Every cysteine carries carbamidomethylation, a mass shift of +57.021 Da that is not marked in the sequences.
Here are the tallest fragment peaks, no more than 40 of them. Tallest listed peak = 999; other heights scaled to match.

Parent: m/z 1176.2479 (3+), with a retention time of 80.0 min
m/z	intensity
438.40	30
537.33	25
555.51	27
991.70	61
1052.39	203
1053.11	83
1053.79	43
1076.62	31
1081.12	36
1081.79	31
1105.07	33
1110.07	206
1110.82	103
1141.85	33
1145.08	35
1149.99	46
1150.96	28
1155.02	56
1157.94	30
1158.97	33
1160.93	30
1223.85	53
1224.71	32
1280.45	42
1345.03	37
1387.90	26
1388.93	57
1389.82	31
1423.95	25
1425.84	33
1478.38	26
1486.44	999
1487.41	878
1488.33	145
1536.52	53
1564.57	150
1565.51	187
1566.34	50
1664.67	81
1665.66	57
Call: unassigned
Neutral mass: 3525.722 Da

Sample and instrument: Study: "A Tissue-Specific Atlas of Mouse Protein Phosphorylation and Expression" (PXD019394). Sample organism: Mus musculus. Sample conditions: run type: fraction series; material: brain; extract: whole proteome, in-gel tryptic digest; fraction: 5. Protease for the digest: trypsin. The spectra come from LTQ Orbitrap, and fragmentation was by CID. Fragment masses are of low resolution, good to about 0.5 m/z.